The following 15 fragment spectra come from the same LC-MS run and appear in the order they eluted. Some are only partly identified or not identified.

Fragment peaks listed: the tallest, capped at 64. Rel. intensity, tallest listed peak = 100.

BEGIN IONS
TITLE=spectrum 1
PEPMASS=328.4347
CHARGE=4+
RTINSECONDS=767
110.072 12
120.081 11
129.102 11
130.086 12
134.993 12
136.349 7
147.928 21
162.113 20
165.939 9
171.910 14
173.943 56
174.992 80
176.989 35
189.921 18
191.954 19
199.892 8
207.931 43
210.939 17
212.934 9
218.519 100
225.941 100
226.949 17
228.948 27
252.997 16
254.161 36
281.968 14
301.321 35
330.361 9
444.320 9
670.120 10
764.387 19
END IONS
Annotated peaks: 129.102 [y1-H2O], 130.086 [y1-NH3], 254.161 [b2], 764.387 [y7]
Top hit: RPPVPSSGRTEK (prob. 60%) or another sequence or form (prob. 40%)

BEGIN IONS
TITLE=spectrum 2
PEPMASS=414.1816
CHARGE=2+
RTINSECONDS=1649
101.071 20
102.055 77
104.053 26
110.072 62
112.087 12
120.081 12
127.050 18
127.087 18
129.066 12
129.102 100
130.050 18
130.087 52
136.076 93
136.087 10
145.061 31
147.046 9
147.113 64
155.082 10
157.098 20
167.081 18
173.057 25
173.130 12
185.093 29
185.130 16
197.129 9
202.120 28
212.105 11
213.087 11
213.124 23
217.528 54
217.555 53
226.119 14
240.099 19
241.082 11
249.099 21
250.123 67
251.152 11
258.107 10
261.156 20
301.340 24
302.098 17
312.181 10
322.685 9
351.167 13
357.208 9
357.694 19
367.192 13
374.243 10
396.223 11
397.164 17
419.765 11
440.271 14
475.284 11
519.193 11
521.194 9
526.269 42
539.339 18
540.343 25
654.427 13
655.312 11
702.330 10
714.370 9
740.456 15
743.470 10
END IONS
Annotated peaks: 102.055 [immonium E], 129.102 [y1-H2O], 130.087 [y1-NH3], 136.076 [immonium Y], 145.061 [a2], 147.113 [y1], 173.057 [b2], 250.123 [y2], 302.098 [b3], 526.269 [y4], 655.312 [y5]
Top hit: DGEIYCK (prob. 85%) or another sequence or form (prob. 15%)
Modifications: none
Chemical formula: C35H54N8O13S
Theoretical neutral mass: 826.3531 Da
Precursor error: -5.4 ppm

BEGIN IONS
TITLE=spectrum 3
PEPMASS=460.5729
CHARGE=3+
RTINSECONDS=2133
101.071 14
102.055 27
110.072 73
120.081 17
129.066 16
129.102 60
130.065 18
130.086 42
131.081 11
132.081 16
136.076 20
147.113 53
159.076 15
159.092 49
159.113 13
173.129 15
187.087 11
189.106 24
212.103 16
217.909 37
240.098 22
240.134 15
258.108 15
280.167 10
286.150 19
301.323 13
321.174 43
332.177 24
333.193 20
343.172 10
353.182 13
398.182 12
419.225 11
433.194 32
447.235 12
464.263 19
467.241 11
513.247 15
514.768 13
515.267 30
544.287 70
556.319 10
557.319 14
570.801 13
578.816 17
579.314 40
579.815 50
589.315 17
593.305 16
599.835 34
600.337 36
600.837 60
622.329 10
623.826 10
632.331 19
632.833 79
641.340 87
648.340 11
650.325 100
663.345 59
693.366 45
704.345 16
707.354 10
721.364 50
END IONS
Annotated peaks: 102.055 [a1], 129.102 [y1-H2O], 130.086 [y1-NH3], 147.113 [y1], 159.092 [immonium W], 240.098 [internal EGA-H2O], 258.108 [internal EGA], 321.174 [y5^2], 333.193 [y2], 343.172 [internal REG], 398.182 [internal PNW], 447.235 [y3], 464.263 [b4-H2O], 467.241 [b9^2], 544.287 [y4], 593.305 [b5-H2O], 641.340 [y5], 650.325 [b6-H2O], 721.364 [b7-H2O]
Top hit: EPVREGAPPNWK (prob. 90%)
Modifications: none
Chemical formula: C62H94N18O18
Theoretical neutral mass: 1378.6993 Da
Precursor error: -1.8 ppm

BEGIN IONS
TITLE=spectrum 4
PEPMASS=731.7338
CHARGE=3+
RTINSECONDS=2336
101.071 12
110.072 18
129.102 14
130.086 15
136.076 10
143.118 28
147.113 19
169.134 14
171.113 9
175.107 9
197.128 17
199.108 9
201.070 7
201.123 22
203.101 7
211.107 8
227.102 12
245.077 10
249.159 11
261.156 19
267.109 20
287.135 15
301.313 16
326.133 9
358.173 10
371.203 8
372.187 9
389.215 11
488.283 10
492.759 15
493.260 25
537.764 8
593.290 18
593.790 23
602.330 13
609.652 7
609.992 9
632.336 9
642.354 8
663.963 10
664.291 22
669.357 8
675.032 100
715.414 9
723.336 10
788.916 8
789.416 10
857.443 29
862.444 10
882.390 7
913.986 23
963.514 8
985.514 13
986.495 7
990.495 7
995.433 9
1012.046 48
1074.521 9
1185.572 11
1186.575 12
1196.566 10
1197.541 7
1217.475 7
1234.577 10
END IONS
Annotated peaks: 101.071 [immonium Q], 110.072 [immonium H], 129.102 [y1-H2O], 130.086 [y1-NH3], 136.076 [immonium Y], 143.118 [a2], 147.113 [y1], 171.113 [b2], 675.032 [y17^3], 788.916 [y13^2], 789.416 [y13^2 isotope], 857.443 [y14^2], 862.444 [y7-NH3], 913.986 [y15^2], 963.514 [y16^2], 1012.046 [y17^2]
Top hit: AVPVIHQEGNRLYREGQVK (prob. 90%)
Modifications: none
Chemical formula: C96H157N31O28
Theoretical neutral mass: 2192.1814 Da
Precursor error: -0.8 ppm
Probable co-eluting peptide: EVDEQM[+15.9949]LNVQNK (2+, m/z 731.85): 261.156 [y2], 389.215 [y3], 488.283 [y4], 602.330 [y5], 715.414 [y6], 1234.577 [y10]

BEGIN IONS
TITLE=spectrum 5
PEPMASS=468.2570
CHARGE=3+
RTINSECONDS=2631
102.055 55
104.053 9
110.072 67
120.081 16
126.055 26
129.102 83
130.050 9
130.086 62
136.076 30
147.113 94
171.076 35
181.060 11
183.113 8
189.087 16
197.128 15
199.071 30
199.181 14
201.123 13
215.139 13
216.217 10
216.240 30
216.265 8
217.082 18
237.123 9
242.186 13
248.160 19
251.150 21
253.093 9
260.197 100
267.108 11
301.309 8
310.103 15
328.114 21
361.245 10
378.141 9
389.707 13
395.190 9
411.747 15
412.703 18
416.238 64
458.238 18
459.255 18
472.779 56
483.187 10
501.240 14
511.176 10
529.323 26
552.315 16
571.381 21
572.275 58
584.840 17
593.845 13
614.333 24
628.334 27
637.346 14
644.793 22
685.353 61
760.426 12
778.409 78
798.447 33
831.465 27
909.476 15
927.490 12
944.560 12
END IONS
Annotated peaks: 102.055 [a1], 129.102 [y1-H2O], 130.086 [y1-NH3], 147.113 [y1], 189.087 [a2], 199.071 [b2-H2O], 217.082 [b2], 242.186 [y2-H2O], 260.197 [y2], 328.114 [b3-H2O], 416.238 [y7^2], 472.779 [y8^2], 501.240 [internal TRQD], 529.323 [y9^2], 572.275 [b10^2], 584.840 [y10-H2O^2], 593.845 [y10^2], 637.346 [y11^2], 760.426 [y6], 831.465 [y7], 944.560 [y8]
Top hit: ESELLATRQDLK (prob. 99%)
Modifications: none
Chemical formula: C59H103N17O22
Theoretical neutral mass: 1401.7464 Da
Precursor error: +2.0 ppm

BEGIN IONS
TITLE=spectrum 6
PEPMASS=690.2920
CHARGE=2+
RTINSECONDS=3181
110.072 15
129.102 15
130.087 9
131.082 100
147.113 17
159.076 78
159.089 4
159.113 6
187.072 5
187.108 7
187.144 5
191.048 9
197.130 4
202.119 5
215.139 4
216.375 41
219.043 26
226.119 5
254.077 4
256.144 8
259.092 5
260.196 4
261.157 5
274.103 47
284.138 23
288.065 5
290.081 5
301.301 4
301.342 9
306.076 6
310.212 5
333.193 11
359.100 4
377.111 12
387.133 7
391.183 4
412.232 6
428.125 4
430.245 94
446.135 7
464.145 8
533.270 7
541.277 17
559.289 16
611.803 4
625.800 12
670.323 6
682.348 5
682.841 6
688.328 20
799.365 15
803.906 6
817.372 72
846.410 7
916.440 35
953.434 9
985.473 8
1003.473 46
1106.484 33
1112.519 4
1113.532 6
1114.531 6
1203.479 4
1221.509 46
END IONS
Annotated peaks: 129.102 [y1-H2O], 130.087 [y1-NH3], 131.082 [a2], 147.113 [y1], 159.076 [b2], 159.089 [immonium W], 159.113 [internal SV-CO], 187.072 [internal AD], 187.108 [internal SV], 191.048 [internal CS], 219.043 [internal DC], 256.144 [internal PW-CO], 259.092 [internal EE], 274.103 [b3], 284.138 [internal PW], 288.065 [internal DCS-H2O], 290.081 [internal ADC], 306.076 [internal DCS], 333.193 [y2], 359.100 [b4-H2O], 377.111 [b4], 412.232 [y3-H2O], 430.245 [y3], 446.135 [b5-H2O], 464.145 [b5], 541.277 [y4-H2O], 559.289 [y4], 670.323 [y5-H2O], 688.328 [y5], 799.365 [y6-H2O], 817.372 [y6], 916.440 [y7], 1003.473 [y8], 1106.484 [y9], 1221.509 [y10]
Top hit: SADCSVEEEPWK (prob. 99%)
Modifications: none
Chemical formula: C58H86N14O23S
Theoretical neutral mass: 1378.5711 Da
Precursor error: -1.2 ppm

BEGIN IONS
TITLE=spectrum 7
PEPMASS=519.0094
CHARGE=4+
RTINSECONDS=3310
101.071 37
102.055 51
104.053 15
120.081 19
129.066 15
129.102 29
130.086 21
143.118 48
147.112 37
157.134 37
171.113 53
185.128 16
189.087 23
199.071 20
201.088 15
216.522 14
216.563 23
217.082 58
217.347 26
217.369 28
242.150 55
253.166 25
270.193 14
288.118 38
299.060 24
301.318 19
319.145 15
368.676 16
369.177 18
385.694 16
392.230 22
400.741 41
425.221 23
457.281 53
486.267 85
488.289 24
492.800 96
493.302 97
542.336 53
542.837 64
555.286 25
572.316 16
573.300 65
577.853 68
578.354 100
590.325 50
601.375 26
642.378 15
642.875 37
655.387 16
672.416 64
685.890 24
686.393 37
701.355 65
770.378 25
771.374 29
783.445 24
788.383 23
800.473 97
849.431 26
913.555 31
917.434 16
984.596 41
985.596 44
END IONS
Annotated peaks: 101.071 [immonium Q], 102.055 [immonium E], 104.053 [immonium M], 129.102 [y1-H2O], 130.086 [y1-NH3], 147.112 [y1], 319.145 [b5^2], 368.676 [b6^2], 425.221 [b7^2], 849.431 [b7]
Top hit: NRHNDVIPTMAQGVTEYK (prob. 60%) or another sequence or form (prob. 40%)
Probable co-eluting peptide: LRTDSQSEAVAIQAIRNAK (4+, m/z 518.54): 270.193 [b2], 486.267 [b4], 488.289 [y4], 573.300 [b5], 601.375 [y5], 672.416 [y6], 701.355 [b6], 788.383 [b7], 800.473 [y7], 913.555 [y8], 917.434 [b8], 984.596 [y9]

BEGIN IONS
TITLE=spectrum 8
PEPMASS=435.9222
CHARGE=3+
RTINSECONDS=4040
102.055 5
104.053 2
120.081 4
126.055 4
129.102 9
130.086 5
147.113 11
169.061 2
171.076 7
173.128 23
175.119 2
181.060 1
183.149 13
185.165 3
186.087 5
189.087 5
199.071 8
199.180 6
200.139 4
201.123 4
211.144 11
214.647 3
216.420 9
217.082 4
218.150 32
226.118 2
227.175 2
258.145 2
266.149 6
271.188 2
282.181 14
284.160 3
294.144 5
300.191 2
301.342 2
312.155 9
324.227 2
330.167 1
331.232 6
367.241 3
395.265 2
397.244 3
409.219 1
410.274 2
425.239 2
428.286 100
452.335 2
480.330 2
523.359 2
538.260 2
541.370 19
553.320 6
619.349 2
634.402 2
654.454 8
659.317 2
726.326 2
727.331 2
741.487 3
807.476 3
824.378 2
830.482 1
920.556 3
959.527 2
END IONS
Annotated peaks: 102.055 [immonium E], 129.102 [y1-H2O], 130.086 [y1-NH3], 147.113 [y1], 173.128 [a2], 201.123 [b2], 258.145 [b3], 553.320 [y9^2], 807.476 [y6], 920.556 [y7]
Top hit: SLGQIYRVLEK (prob. 90%)
Modifications: none
Chemical formula: C59H100N16O17
Theoretical neutral mass: 1304.7452 Da
Precursor error: -0.4 ppm
Probable co-eluting peptide: ESLLPIAK (2+, m/z 435.77): 217.082 [b2], 218.150 [y2], 330.167 [b3], 331.232 [y3], 428.286 [y4], 541.370 [y5], 654.454 [y6], 741.487 [y7]

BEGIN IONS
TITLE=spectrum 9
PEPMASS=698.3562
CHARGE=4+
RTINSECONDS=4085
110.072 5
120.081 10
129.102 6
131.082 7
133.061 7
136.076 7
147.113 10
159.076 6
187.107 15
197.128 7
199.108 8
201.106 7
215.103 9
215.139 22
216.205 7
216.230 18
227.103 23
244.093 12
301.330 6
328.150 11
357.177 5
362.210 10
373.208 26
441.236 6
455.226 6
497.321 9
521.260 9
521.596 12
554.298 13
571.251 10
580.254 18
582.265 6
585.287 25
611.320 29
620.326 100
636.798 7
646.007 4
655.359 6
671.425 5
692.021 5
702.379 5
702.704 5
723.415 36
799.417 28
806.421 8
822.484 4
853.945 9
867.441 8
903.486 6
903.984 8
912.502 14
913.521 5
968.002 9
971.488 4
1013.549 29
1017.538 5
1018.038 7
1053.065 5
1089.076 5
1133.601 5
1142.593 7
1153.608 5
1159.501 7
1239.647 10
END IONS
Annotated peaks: 110.072 [immonium H], 129.102 [y1-H2O], 147.113 [y1], 215.139 [a2], 373.208 [y6^2], 554.298 [y9^2], 702.379 [y18^3], 853.945 [y14^2], 903.486 [y15^2], 903.984 [y15^2 isotope], 968.002 [y16^2], 1017.538 [y17^2], 1018.038 [y17^2 isotope], 1053.065 [y18^2]
Top hit: EIDQEAAVEVSQLRDPQHDLDRVK (prob. 90%)
Modifications: none
Chemical formula: C117H192N36O43
Theoretical neutral mass: 2789.3944 Da
Precursor error: +0.5 ppm

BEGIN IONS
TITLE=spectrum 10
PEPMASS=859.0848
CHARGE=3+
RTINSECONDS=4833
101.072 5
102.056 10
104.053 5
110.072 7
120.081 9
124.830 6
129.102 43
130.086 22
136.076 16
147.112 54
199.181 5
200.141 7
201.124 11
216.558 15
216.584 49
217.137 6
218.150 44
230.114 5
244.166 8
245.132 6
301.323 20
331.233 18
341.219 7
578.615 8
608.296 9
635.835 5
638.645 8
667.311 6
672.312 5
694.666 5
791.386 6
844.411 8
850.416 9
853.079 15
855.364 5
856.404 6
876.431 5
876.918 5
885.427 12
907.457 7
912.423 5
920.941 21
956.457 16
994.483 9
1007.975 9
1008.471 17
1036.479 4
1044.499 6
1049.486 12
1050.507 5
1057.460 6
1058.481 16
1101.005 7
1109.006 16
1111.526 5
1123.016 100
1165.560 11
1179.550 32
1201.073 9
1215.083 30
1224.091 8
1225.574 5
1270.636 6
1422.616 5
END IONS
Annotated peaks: 102.056 [immonium E], 104.053 [immonium M], 120.081 [immonium F], 129.102 [y1-H2O], 130.086 [y1-NH3], 136.076 [immonium Y], 147.112 [y1], 200.141 [y2-H2O], 201.124 [y2-NH3], 218.150 [y2], 331.233 [y3], 791.386 [b14^2], 853.079 [p-H2O^3], 876.431 [b16-H2O^2], 876.918 [b16-NH3^2], 885.427 [b16^2], 907.457 [y9], 912.423 [b17-NH3^2], 920.941 [b17^2], 956.457 [b18^2], 994.483 [y10], 1007.975 [b19^2], 1008.471 [b19^2 isotope], 1049.486 [b20-H2O^2], 1058.481 [b20^2], 1123.016 [b21^2], 1179.550 [y12], 1215.083 [b23^2]
Top hit: [+42.0106]-MNAARTGYRVFSANSTAACTELAK (prob. 90%)
Modifications: acetylation on the N-terminus
Chemical formula: C108H175N33O36S2
Theoretical neutral mass: 2574.2319 Da
Precursor error: +0.3 ppm

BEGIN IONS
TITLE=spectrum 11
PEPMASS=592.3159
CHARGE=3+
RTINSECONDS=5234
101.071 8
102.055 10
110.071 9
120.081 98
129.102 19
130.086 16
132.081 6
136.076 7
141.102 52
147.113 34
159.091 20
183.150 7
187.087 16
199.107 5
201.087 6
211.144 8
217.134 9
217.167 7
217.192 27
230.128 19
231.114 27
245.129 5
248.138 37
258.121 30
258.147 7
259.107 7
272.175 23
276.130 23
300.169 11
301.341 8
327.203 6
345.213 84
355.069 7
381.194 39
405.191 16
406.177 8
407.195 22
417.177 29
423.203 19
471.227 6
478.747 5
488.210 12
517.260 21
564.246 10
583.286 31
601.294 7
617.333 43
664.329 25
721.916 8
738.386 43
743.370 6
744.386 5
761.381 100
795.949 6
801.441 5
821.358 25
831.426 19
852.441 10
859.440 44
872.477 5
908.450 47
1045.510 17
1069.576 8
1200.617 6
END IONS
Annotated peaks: 102.055 [immonium E], 120.081 [immonium F], 129.102 [y1-H2O], 130.086 [y1-NH3], 147.113 [y1], 159.091 [immonium W], 258.147 [y2-H2O], 272.175 [a2], 300.169 [b2], 327.203 [internal VGAV], 407.195 [y3], 471.227 [internal PIME], 617.333 [y5], 738.386 [y14^2], 831.426 [y7]
Top hit: LWGGRFVGAVDPIMEK (prob. 90%)
Modifications: none
Chemical formula: C82H127N21O21S
Theoretical neutral mass: 1773.9236 Da
Precursor error: +1.3 ppm
Probable co-eluting peptide: QFFPFGDPTK (2+, m/z 592.29): 345.213 [y3], 423.203 [b3], 517.260 [y5], 664.329 [y6], 761.381 [y7], 908.450 [y8]

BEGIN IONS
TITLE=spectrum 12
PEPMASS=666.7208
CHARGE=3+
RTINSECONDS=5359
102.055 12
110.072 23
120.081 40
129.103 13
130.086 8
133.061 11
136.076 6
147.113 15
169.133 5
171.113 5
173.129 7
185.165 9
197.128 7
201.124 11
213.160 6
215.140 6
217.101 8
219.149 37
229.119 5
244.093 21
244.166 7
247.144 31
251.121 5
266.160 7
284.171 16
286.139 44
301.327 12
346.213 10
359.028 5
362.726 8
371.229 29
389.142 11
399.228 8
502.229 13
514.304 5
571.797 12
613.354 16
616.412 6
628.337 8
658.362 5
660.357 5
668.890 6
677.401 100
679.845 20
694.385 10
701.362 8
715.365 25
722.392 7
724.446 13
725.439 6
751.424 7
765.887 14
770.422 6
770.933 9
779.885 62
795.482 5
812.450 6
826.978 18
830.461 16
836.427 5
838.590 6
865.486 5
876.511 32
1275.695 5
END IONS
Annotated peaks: 120.081 [immonium F], 129.103 [y1-H2O], 130.086 [y1-NH3], 147.113 [y1], 219.149 [a2], 247.144 [b2], 286.139 [internal GID], 346.213 [b3], 616.412 [y5], 668.890 [y12-NH3^2], 677.401 [y12^2], 826.978 [y15^2], 876.511 [y16^2]
Top hit: FVVLADPRQAGIDSLLRK (prob. 90%)
Modifications: none
Chemical formula: C90H152N26O25
Theoretical neutral mass: 1997.1422 Da
Precursor error: -0.8 ppm

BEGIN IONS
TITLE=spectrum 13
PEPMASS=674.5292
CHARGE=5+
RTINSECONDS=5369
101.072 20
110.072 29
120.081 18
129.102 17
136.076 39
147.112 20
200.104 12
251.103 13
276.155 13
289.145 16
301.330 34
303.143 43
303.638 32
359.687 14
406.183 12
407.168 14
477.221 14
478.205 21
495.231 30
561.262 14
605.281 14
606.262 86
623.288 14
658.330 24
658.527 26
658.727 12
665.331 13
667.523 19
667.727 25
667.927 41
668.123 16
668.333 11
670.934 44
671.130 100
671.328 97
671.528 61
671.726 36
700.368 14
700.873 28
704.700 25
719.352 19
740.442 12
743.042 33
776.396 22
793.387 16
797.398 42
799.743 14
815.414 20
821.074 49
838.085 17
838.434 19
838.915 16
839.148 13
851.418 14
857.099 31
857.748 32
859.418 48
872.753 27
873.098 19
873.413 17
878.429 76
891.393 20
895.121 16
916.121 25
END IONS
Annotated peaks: 101.072 [a1], 110.072 [immonium H], 129.102 [y1-H2O], 136.076 [immonium Y], 147.112 [y1], 200.104 [b2], 276.155 [y2], 303.143 [b6-H2O^2], 303.638 [b6-NH3^2], 359.687 [b7-H2O^2], 406.183 [b4-H2O], 407.168 [b4-NH3], 477.221 [b5-H2O], 478.205 [b5-NH3], 495.231 [b5], 605.281 [b6-H2O], 606.262 [b6-NH3], 623.288 [b6], 670.934 [p-H2O^5], 671.130 [p-NH3^5], 671.328 [p-NH3^5 isotope], 671.528 [p-NH3^5 2nd isotope], 671.726 [p-NH3^5 3rd isotope], 704.700 [y17^3], 719.352 [b7-NH3], 743.042 [y18^3], 793.387 [b8], 797.398 [y19^3], 821.074 [y20^3], 859.418 [y21^3], 878.429 [y22^3], 891.393 [b9-NH3], 916.121 [y23^3]
Top hit: QASHAQLGDAYDQEIRELRATLEM[+15.9949]VNHEK (prob. 90%)
Modifications: oxidation on M24
Chemical formula: C141H226N44O50S
Theoretical neutral mass: 3367.6215 Da
Precursor error: -3.5 ppm

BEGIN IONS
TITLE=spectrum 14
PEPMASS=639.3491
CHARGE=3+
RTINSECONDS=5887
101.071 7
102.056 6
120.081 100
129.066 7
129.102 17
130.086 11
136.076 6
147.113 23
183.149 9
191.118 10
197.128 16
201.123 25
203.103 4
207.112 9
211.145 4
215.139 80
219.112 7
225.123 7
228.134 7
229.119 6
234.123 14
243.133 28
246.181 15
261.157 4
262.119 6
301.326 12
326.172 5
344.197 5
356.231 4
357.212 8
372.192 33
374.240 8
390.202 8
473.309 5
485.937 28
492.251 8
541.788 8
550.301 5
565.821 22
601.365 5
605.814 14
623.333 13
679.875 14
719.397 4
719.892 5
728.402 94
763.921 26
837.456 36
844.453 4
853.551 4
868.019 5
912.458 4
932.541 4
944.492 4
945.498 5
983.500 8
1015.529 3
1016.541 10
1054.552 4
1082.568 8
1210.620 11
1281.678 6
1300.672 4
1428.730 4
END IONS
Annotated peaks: 101.071 [immonium Q], 102.056 [a1], 120.081 [immonium F], 129.066 [internal GA], 129.102 [y1-H2O], 130.086 [y1-NH3], 147.113 [y1], 183.149 [internal PL-CO], 191.118 [internal FA-CO], 201.123 [internal LD-CO], 211.145 [internal PL], 215.139 [a2], 219.112 [internal FA], 225.123 [b2-H2O], 228.134 [internal VQ], 229.119 [internal LD], 243.133 [b2], 246.181 [y2], 326.172 [internal PLD], 356.231 [y3-H2O], 357.212 [y3-NH3], 372.192 [b3-H2O], 374.240 [y3], 390.202 [b3], 473.309 [y4], 565.821 [y10^2], 601.365 [y6], 623.333 [y11^2], 679.875 [y12^2], 719.397 [y13-H2O^2], 719.892 [y13-NH3^2], 728.402 [y13^2], 763.921 [y14^2], 837.456 [y15^2]
Top hit: EIFAPLDERMLGAVQVK (prob. 99%)
Modifications: none
Chemical formula: C86H142N22O25S
Theoretical neutral mass: 1915.0237 Da
Precursor error: +0.9 ppm

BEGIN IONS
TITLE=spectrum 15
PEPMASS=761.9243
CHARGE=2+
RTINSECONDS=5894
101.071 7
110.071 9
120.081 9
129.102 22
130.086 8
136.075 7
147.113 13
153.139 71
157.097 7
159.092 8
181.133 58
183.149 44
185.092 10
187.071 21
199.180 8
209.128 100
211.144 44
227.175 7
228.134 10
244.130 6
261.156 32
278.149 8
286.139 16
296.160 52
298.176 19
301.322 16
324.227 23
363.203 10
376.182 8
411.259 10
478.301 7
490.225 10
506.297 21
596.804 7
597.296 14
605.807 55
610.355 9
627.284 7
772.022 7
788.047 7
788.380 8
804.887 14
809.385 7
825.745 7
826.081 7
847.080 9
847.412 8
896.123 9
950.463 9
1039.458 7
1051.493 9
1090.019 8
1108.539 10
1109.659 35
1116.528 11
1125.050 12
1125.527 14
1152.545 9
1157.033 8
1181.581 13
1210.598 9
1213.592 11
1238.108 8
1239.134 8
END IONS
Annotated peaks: 101.071 [immonium Q], 129.102 [y1-H2O], 130.086 [y1-NH3], 147.113 [y1], 187.071 [b2], 286.139 [b3], 298.176 [y3-NH3], 610.355 [y12-H2O^2], 1109.659 [y11]
Top hit: DAVQPDVLVSLAAPK (prob. 90%)
Modifications: none
Chemical formula: C68H115N17O22
Theoretical neutral mass: 1521.8403 Da
Precursor error: -4.1 ppm

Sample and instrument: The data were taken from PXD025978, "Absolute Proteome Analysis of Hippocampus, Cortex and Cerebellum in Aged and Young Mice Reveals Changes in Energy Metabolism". Sampled organism(s): Mus musculus. Digestion: trypsin. Recorded with HCD fragmentation (instrument: Q Exactive HF).